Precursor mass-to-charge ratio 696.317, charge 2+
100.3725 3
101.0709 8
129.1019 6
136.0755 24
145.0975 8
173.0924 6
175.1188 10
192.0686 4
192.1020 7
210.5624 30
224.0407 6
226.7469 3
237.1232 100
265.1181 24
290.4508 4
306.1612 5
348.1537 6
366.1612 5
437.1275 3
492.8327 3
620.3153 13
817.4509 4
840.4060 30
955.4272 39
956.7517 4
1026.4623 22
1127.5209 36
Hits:
- TYTADGYSQVMR - 0.99
Molecular formula: C59H90N16O21S | Intensity explained: 81% | Bonds covered: 7 of 11 | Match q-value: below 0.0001 | Taxon: Bacillus subtilis
Explained peaks:
175.1188 → y1
306.1612 → y2
620.3153 → y5
840.4060 → y7
955.4272 → y8
1026.4623 → y9
1127.5209 → y10
265.1181 → b2
366.1612 → b3
348.1537 → b3-18
237.1232 → a2
145.0975 → internal-TA-28
173.0924 → internal-TA
101.0709 → Q immonium
136.0755 → Y immonium

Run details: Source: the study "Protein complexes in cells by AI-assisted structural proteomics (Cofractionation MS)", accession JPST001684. Source species: Bacillus subtilis subsp. subtilis str. 168. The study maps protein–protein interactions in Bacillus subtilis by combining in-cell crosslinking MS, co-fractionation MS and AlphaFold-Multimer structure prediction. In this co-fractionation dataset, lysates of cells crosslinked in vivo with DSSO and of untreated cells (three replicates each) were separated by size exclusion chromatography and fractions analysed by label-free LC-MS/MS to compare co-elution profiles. The sample: strain: 168. The peptides result from digestion with trypsin. Analysis was carried out on Q Exactive.